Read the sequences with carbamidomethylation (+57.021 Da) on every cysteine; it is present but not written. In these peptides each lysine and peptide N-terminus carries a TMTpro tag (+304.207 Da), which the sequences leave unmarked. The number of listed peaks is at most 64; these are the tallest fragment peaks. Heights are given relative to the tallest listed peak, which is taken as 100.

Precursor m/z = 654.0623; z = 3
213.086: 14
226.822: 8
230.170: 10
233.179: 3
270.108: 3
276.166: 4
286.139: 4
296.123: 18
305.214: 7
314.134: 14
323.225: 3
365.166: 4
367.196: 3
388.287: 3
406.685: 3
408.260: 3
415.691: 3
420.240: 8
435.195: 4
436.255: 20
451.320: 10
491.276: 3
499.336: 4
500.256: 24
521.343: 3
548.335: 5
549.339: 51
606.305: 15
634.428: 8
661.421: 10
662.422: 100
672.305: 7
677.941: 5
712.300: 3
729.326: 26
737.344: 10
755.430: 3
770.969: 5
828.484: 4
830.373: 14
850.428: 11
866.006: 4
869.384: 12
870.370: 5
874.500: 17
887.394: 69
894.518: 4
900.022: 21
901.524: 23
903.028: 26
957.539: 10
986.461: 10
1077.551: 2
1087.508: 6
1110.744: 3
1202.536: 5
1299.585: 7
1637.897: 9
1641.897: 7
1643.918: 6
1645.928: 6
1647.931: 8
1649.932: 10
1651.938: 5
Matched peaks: 305.214 -> cleaved tag; 420.240 -> b1; 451.320 -> y1; 491.276 -> b2; 499.336 -> y3++; 606.305 -> b3; 677.941 -> y6++; 737.344 -> b4; 755.430 -> b8++; 770.969 -> y8++; 850.428 -> b5; 1077.551 -> b7; 1110.744 -> y4
Peptide call: DADMLINKK
How sure: 90%
Theoretical neutral mass: 1959.1645 Da | Error: +0.3 ppm | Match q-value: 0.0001 | Protein: Ribonuclease G (cafA, Q6MGS1) | Neutral mass: 1959.165 Da | Stretches of unproven order: none

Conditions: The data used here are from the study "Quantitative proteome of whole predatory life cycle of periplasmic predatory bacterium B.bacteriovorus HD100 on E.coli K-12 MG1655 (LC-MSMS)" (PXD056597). The sample analysed here came from Bdellovibrio bacteriovorus HD100. Sample conditions: strain: HD100 and K-12 MG1655; material: cell pellet; genotype: wild type; medium: Ca/HEPES buffer. Digested with trypsin. MS/MS acquired on Orbitrap Fusion Lumos.